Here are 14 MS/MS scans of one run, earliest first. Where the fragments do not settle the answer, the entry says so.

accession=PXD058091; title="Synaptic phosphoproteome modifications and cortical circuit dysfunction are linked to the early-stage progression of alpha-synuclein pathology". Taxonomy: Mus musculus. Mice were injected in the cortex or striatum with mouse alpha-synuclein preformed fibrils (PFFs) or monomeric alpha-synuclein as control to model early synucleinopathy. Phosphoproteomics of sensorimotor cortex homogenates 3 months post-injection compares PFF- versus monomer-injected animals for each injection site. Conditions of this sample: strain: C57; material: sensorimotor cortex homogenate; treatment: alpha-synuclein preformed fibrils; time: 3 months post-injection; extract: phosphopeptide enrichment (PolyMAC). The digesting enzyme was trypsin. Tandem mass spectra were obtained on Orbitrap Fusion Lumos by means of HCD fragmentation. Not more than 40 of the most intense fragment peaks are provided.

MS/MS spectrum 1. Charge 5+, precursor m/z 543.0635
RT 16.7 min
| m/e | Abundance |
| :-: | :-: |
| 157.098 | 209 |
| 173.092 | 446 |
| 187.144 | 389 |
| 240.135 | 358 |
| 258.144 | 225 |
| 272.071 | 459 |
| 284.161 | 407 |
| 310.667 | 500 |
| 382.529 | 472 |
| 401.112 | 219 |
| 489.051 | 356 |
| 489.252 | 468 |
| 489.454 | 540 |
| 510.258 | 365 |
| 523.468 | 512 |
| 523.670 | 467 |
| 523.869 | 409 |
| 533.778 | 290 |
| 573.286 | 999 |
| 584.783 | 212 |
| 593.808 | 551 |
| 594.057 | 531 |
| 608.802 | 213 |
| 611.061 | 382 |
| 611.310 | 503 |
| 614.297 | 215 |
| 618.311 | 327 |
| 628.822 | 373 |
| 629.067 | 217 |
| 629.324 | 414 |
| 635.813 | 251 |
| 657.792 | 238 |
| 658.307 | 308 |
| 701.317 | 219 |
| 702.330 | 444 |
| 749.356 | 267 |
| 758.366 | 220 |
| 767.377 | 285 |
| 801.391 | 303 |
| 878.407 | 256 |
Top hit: unidentified

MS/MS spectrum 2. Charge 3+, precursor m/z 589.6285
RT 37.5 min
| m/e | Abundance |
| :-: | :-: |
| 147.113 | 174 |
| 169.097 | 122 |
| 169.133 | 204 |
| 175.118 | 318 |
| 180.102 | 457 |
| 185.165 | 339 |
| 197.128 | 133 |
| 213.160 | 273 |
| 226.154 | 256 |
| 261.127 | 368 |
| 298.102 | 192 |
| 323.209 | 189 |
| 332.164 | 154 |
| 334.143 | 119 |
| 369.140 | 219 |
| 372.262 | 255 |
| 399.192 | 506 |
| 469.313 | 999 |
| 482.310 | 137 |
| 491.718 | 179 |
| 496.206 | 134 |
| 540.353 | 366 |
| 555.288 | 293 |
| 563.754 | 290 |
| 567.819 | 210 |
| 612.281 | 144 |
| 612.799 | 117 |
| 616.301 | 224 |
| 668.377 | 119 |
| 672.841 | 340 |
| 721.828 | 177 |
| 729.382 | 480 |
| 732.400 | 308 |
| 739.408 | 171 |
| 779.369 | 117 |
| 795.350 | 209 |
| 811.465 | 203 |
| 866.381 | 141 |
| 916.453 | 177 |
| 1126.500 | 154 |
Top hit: unidentified

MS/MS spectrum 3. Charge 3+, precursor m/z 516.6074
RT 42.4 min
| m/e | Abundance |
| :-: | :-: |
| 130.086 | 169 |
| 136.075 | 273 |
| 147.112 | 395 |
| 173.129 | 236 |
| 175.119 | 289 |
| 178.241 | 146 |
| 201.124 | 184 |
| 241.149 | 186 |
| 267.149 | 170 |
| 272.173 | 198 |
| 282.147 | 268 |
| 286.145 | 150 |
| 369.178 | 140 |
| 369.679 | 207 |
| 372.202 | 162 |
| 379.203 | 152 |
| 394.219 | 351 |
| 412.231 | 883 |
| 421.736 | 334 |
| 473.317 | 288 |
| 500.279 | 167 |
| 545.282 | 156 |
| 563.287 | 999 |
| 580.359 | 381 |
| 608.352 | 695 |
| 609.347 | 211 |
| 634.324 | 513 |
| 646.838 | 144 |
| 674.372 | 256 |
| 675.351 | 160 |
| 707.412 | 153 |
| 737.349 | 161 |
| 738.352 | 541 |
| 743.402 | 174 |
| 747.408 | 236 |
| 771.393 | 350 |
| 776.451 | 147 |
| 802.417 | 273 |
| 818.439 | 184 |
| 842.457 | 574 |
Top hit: unknown
Seems to contain ions of: MQKEITALAPSTMK, charge 3, m/z 516.94; its peaks: y1 147.112, y3 379.203, y5 563.287, y6 634.324, y7 747.408, b7 802.417, y8 818.439

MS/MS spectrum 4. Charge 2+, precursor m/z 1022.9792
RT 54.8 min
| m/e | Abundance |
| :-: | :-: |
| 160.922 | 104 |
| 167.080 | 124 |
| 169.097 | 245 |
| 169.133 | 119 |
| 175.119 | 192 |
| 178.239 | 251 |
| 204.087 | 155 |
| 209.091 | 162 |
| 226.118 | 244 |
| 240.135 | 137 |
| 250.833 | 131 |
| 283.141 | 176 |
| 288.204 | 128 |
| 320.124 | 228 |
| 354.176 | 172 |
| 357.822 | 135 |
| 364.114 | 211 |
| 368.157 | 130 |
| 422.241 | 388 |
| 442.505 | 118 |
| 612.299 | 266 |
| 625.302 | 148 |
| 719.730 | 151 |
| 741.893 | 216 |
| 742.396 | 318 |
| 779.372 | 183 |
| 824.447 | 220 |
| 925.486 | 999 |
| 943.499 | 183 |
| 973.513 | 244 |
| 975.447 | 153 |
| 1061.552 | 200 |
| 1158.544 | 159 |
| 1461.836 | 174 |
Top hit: unknown

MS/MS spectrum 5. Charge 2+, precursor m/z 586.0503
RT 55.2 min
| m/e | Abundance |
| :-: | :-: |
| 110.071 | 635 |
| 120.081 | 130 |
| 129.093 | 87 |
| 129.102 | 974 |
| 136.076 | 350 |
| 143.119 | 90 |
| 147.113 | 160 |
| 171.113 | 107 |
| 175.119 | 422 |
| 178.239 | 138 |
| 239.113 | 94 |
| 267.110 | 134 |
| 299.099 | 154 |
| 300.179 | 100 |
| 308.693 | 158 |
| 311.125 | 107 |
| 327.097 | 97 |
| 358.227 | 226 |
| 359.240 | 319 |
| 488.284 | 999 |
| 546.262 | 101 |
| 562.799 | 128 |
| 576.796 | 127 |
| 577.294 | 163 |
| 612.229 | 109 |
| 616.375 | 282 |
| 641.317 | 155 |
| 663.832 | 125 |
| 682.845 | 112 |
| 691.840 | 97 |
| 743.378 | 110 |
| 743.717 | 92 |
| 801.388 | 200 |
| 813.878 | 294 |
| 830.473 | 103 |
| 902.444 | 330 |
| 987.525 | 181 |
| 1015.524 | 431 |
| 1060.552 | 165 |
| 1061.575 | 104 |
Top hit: no confident match

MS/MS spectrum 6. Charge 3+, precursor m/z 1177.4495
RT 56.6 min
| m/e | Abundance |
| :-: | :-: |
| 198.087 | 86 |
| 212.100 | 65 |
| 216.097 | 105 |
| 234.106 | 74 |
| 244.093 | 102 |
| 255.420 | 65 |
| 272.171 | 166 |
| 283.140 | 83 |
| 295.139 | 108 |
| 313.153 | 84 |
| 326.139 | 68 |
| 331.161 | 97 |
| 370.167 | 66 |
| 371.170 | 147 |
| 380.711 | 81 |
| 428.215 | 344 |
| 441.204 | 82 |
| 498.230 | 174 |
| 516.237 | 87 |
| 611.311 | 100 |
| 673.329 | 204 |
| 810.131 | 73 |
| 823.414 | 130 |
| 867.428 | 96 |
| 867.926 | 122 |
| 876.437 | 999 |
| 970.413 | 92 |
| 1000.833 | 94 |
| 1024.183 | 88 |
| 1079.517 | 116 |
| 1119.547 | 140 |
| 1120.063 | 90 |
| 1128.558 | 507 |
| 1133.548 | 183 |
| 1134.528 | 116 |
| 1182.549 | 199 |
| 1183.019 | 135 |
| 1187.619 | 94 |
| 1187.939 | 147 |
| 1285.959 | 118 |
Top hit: not identified

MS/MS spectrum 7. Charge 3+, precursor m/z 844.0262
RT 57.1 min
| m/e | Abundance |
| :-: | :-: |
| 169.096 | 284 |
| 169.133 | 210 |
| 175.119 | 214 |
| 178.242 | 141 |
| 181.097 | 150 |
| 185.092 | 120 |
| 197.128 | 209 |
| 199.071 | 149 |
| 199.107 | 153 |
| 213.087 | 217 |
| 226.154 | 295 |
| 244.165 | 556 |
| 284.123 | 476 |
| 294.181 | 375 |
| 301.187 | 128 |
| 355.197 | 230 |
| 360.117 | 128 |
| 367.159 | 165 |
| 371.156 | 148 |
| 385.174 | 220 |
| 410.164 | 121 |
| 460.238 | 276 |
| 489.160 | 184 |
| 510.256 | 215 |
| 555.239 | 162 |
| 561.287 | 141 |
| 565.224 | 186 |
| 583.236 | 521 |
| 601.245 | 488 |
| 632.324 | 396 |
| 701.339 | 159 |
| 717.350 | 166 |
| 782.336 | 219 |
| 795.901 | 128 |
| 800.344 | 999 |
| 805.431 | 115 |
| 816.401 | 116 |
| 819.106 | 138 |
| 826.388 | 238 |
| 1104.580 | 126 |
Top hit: no peptide assigned

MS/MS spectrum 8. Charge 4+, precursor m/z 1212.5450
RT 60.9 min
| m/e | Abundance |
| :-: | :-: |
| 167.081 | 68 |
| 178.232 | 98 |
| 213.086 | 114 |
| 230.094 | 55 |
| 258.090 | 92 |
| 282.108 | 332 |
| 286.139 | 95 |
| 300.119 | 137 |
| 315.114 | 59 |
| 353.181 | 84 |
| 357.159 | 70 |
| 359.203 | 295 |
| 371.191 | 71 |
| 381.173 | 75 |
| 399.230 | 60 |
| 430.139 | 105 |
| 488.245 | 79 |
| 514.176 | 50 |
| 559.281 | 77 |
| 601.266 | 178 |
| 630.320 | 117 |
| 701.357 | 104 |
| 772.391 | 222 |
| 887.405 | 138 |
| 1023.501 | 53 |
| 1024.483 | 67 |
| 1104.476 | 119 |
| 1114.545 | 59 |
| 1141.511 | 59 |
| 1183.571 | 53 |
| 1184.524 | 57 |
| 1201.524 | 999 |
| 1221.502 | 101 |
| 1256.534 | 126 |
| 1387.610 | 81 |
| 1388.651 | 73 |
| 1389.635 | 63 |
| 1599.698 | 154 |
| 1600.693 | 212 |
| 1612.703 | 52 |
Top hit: no reliable match

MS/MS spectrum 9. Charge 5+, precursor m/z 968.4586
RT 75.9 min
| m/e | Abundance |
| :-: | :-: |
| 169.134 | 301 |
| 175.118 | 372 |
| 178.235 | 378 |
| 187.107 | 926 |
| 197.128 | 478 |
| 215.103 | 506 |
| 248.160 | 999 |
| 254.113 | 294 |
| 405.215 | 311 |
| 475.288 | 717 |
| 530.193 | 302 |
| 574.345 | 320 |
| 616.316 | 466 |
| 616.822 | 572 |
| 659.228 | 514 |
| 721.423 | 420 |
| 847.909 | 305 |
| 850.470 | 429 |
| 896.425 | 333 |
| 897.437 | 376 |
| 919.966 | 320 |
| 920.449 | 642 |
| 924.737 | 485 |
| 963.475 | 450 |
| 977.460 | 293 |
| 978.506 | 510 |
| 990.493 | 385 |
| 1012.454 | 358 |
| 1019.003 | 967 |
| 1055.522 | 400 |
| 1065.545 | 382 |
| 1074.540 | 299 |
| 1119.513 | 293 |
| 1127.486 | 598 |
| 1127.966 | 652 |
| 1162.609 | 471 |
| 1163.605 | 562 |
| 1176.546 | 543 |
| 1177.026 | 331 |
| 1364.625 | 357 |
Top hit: unassigned

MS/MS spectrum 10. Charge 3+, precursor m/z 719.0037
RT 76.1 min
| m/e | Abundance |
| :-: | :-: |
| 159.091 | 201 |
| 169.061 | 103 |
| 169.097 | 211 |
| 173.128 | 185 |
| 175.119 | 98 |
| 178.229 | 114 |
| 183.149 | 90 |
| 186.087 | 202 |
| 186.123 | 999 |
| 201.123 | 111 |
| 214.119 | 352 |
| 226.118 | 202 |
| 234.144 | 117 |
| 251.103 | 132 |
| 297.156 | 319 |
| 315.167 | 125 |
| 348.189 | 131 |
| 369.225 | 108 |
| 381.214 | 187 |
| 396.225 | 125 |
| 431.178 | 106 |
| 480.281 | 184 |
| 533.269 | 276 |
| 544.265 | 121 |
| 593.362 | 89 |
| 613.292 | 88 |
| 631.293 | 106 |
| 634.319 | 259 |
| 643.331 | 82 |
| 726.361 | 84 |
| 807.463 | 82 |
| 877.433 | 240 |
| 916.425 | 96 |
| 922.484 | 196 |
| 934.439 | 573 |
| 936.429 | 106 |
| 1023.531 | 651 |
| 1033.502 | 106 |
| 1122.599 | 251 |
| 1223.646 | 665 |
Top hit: GQIEEAGWSYVGGWTGQGGSK via the M+1 peak
Reliability: 90%
Competing matches: none found
Calculated mass: 2152.9814 Da
Fragment assignments:
y2	234.144
y4	348.189
y6	533.269
y7	634.319
y9	877.433
y10	934.439
y11	1033.502
b2	186.087
y10-H2O	916.425
b2-NH3	169.061
W immonium	159.091
Further peaks fit a co-eluting peptide: NVTVTDVDIVFSK, charge 2, m/z 718.89; its peaks: b2 214.119, b3 315.167, y3 381.214, y4 480.281, y7 807.463, y8 922.484, y9 1023.531, y10 1122.599, y11 1223.646

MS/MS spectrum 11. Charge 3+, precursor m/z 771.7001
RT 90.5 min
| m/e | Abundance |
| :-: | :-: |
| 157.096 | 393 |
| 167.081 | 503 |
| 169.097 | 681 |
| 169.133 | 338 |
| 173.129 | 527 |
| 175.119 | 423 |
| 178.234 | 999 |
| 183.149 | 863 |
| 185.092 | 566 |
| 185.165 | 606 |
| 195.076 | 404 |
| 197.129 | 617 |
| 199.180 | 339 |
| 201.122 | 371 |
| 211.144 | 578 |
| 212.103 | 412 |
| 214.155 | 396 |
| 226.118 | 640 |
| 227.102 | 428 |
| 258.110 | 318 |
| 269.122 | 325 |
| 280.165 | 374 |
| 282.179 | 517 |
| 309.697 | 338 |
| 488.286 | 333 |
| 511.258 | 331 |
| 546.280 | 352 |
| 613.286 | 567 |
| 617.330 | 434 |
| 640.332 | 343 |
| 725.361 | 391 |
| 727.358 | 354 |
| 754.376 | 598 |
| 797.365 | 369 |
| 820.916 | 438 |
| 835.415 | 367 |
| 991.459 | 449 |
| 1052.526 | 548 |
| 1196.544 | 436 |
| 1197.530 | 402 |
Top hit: unidentified

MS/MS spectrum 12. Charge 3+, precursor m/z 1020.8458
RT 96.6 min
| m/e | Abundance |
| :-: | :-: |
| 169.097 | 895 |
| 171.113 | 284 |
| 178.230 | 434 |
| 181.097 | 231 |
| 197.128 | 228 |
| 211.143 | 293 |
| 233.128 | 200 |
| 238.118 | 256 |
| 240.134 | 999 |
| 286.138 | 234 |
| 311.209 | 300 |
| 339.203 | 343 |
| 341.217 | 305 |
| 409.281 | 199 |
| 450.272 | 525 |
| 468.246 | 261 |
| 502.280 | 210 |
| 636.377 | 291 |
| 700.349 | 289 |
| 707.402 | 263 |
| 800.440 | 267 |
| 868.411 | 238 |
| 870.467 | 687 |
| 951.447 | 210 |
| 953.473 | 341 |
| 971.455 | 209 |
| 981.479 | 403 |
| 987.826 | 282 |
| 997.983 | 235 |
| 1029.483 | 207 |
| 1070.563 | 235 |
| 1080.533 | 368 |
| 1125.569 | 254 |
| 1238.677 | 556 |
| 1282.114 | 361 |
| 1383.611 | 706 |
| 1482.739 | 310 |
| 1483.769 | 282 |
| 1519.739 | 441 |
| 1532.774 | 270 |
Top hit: no reliable match

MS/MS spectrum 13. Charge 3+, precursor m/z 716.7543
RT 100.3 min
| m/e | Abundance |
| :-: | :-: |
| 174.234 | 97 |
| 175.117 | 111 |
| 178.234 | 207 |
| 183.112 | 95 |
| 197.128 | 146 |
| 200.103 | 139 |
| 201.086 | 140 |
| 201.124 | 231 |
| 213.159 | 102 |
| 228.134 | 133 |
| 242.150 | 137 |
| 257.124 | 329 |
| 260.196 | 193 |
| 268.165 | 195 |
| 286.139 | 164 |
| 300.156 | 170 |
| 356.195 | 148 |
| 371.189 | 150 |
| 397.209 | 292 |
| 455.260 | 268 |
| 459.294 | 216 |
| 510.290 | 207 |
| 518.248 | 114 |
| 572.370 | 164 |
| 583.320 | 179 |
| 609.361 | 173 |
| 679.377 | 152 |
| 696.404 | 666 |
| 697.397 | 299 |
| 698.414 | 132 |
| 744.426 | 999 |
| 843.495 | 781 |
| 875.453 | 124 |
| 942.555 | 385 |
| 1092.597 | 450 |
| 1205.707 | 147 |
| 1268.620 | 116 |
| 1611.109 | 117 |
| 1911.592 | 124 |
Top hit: unassigned
Seems to contain ions of: AGQVVQIPVAEIVVGDIAQIK, charge 3, m/z 716.42; its peaks: b3 257.124, y2 260.196, b4 356.195, b5 455.260, y4 459.294, b6 583.320, b7 696.404, y7 744.426, y8 843.495, b11 1092.597

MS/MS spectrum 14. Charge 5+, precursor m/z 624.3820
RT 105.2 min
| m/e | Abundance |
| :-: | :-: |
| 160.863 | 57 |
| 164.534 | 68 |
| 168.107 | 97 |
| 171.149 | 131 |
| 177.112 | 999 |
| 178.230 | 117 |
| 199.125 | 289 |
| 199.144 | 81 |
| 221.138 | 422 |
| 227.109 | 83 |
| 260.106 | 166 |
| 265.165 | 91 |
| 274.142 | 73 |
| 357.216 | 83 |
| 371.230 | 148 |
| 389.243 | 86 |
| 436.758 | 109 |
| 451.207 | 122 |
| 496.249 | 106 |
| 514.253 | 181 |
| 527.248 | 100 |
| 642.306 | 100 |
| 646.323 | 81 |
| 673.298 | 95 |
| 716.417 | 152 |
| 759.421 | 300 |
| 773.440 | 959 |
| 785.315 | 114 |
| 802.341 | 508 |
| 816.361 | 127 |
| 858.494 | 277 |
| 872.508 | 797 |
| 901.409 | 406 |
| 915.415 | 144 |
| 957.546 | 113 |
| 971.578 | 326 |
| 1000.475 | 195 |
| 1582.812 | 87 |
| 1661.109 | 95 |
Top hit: unidentified
Seems to contain ions of: MQVNAEEVVVGDLVEIK, charge 3, m/z 624.67; its peaks: b2 260.106, b6 673.298, y6 716.417, y7 773.440, b7 802.341, y8 872.508, b8 901.409, y9 971.578, b9 1000.475